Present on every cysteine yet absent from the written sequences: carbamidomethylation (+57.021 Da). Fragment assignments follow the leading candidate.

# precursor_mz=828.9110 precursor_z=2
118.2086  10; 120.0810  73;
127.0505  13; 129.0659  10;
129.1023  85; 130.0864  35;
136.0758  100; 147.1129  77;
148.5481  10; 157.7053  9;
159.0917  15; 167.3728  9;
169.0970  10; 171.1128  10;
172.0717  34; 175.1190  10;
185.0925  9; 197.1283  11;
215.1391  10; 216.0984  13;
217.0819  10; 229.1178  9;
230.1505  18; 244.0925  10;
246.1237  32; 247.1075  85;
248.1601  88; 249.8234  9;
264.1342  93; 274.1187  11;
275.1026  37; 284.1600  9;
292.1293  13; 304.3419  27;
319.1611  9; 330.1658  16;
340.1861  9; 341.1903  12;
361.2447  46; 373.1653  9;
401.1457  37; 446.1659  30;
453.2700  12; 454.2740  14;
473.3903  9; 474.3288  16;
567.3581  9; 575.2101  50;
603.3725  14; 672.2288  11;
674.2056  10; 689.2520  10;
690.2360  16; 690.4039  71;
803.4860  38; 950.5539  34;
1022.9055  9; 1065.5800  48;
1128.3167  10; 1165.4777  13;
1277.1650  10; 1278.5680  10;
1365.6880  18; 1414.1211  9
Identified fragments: [(147.1129, "y1"), (248.1601, "y2"), (361.2447, "y3"), (474.3288, "y4"), (603.3725, "y5"), (690.4039, "y6"), (803.4860, "y7"), (950.5539, "y8"), (1065.5800, "y9"), (1365.6880, "y12"), (292.1293, "b2"), (129.1023, "y1-H2O"), (130.0864, "y1-NH3"), (230.1505, "y2-H2O"), (274.1187, "b2-H2O"), (275.1026, "b2-NH3"), (446.1659, "b4-NH3"), (575.2101, "b5-NH3"), (689.2520, "b6-H2O"), (690.2360, "b6-NH3"), (1165.4777, "b10-H2O"), (1278.5680, "b11-H2O"), (264.1342, "a2"), (172.0717, "int(GN)"), (197.1283, "int(IT-H2O)"), (215.1391, "int(IT)"), (216.0984, "int(NE-CO)"), (217.0819, "int(SE)"), (244.0925, "int(NE)"), (330.1658, "int(LSE)"), (120.0810, "imm F"), (136.0758, "imm Y")]
Top hit: QYGNEDFLSELITK (confidence 0.99)
Formula: C74H113N17O26
Precursor mass error: +1.9 ppm
Matched intensity: 71%
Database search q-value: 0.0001
Residues whose order the peaks leave open: Q1-Y2, G3-E5

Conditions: Proteolysis: trypsin. Acquired on Q Exactive.